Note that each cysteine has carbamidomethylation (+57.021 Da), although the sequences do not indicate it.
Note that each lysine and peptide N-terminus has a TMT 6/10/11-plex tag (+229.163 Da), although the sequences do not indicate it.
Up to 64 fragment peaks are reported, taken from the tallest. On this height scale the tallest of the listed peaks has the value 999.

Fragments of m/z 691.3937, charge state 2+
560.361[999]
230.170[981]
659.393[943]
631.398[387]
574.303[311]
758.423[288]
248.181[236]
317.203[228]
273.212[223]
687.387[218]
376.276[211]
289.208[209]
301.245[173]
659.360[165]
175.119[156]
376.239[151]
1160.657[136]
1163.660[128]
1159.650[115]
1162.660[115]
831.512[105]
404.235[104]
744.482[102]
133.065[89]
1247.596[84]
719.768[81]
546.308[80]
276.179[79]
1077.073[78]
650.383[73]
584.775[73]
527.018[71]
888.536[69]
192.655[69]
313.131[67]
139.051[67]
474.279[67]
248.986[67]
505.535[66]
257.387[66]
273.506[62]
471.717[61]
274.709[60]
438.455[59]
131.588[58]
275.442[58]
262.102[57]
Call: SSM[+15.9949]SIAPSK
Probability: 0.99
Chemical formula: C53[13C]8H106N12[15N]2O19S | Explained intensity: 63% | Bonds covered: 7 of 8 | Species: Mus musculus
Labelled peaks: 230.170 intact tag; 289.208 a1; 317.203 b1; 376.239 a2; 376.276 y1; 404.235 b2; 560.361 y3; 574.303 b4-CH4SO; 631.398 y4; 659.393 parent-CH4SO^2+; 687.387 b5-CH4SO; 744.482 y5; 758.423 b6-CH4SO; 831.512 y6

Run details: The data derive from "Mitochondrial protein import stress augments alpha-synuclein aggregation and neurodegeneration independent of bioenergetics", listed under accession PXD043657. Sample organism: Mus musculus. Enzyme: trypsin. Spectra from Orbitrap Fusion Lumos.